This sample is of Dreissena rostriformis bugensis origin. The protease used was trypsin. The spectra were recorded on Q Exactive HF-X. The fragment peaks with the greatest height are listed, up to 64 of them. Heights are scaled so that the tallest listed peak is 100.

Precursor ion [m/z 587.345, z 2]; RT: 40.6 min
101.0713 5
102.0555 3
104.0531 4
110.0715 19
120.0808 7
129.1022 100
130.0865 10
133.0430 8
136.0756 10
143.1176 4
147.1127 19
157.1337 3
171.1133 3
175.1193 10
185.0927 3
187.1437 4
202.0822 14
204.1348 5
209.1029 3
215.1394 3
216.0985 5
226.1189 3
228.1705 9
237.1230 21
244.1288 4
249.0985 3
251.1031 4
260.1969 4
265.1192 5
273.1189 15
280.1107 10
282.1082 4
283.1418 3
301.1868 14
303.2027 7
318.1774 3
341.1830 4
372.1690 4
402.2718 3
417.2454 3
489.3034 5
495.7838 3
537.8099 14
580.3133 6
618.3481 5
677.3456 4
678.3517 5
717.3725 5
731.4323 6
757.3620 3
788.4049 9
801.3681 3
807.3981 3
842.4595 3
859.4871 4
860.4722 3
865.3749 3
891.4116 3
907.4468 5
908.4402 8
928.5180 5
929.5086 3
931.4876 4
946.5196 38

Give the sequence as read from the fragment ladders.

The precursor, m/z 587.345 with charge state 2+, has neutral mass 1172.675 Da.

y ladder from the C-terminus, baseline water + proton = 19.018:
y1 147.1127: +128.0949 = K
y ion 303.2027: +156.0900 = a gap that could be R, or G + V
y ion 402.2718: +99.0691 = V
y ion 489.3034: +87.0316 = S
y ion 618.3481: +129.0447 = E
y ion 731.4323: +113.0842 = L/I
y ion 859.4871: +128.0548 = Q
y ion 946.5196: +87.0325 = S
MH+ exceeds the last y ion by 227.16, corresponding to a gap that could be K + V

From a start of one proton (1.007), the b ions read from the N-terminal end:
b2 228.1705: +227.1632 = a gap that could be K + V
b ion 928.5180: +700.3475 = a stretch of undetermined residues
The last b ion falls 227.15 short of MH+ minus water, which corresponds to a gap that could be A + R, or K + V

Across the two ladders, b 928.5180 to the complement of y 303.2027: 57.03 = G
Across the two ladders, b 928.5180 to the complement of y 147.1127: 99.06 = V

Partial sequence: [gap 227.1632]SQLESVGVK. Leu and Ile weigh the same, so both are written L.

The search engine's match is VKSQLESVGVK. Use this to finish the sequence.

Gap 227.1632 -> VK (227.163)
Whole peptide: calculated 1172.676 Da, measured 1172.675.

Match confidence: 0.99
Peak labels: 147.1127 y1, 303.2027 y3, 402.2718 y4, 489.3034 y5, 618.3481 y6, 731.4323 y7, 859.4871 y8, 946.5196 y9, 537.8099 y10^2, 228.1705 b2, 928.5180 b9, 129.1022 y1-18, 130.0865 y1-17, 842.4595 y8-17, 226.1189 internal SVG-18, 244.1288 internal SVG, 101.0713 immonium Q, 102.0555 immonium E